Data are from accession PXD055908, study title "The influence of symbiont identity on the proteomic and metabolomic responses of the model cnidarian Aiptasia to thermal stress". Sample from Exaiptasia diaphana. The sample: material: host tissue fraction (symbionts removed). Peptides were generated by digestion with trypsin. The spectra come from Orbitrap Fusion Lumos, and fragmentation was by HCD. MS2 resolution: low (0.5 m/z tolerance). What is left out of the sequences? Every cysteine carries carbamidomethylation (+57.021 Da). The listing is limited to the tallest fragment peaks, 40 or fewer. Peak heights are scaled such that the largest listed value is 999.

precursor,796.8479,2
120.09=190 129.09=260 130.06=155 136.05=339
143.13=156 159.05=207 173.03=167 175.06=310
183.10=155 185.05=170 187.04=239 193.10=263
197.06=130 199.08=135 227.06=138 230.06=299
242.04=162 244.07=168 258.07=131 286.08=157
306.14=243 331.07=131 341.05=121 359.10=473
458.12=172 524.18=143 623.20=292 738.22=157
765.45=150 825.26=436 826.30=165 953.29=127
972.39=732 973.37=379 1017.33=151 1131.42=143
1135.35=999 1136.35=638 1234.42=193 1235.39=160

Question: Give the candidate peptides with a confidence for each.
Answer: DGGEVYFSDVYADR - firm

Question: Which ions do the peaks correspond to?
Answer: 1135.35 [y(9)] | 972.39 [y(8)] | 1136.35 [y(9)+i] | 359.10 [b(4)] | 825.26 [y(7)] | 973.37 [y(8)+i] | 136.05 [imm(Y)] | 175.06 [y(1)] | 230.06 [b(3)] | 623.20 [y(5)] | 1234.42 [y(10)] | 120.09 [imm(F)] | 458.12 [b(5)] | 173.03 [b(2)] | 826.30 [y(7)+i] | 1235.39 [y(10)+i] | 738.22 [y(6)] | 524.18 [y(4)] | 331.07 [a(4)] | 341.05 [b(4)-H2O]

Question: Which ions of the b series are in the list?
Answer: b2, b3, b4 and b5.

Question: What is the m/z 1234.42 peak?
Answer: The peak at m/z 1234.42 comes from y(10), that is, the last 10 residues (VYFSDVYADR), charge 1+.

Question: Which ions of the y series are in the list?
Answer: y1, y4, y5, y6, y7, y8, y9 and y10.